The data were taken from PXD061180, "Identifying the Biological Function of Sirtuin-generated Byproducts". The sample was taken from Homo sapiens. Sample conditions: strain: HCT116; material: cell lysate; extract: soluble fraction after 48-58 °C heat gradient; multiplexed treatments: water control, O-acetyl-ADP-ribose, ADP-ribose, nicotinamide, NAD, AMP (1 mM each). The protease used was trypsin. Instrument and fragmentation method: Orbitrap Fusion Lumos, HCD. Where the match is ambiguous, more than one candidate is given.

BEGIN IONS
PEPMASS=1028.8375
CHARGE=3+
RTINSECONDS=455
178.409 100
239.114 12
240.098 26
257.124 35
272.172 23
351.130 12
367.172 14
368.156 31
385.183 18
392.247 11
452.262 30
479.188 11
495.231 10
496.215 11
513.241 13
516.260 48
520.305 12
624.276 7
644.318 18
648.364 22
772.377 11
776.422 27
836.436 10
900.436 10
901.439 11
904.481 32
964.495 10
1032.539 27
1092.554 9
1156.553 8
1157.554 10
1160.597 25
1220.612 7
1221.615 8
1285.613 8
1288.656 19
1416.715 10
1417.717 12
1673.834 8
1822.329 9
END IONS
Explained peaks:
mz,ion
272.172,y2
516.260,y4
644.318,y5
772.377,y6
900.436,y7
1156.553,y9
392.247,b1
520.305,b2
648.364,b3
776.422,b4
904.481,b5
1032.539,b6
1160.597,b7
1288.656,b8
1416.715,b9
452.262,y4-64
836.436,y7-64
964.495,y8-64
1092.554,y9-64
1220.612,y10-64
257.124,internal QQ
385.183,internal QQQ
513.241,internal QQQQ
901.439,y7 M+1
1157.554,y9 M+1
1221.615,y10-64 M+1
1417.717,b9 M+1
Call: (tmtpro)-SQQQQQQQQQQQQQQQQQPM(ox)PR
Estimated confidence: 0.99
PTMs: a TMTpro tag on the N-terminus and oxidation on M20; Mass error: +1.0 ppm; Share of listed intensity explained: 65%; Backbone bonds with an ion: 15 of 21; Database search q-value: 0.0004; Source protein: Nuclear receptor corepressor 2 (NCOR2, Q9Y618); Residues: 493-514; Protein's organism: Homo sapiens; Observed mass: 3083.491 Da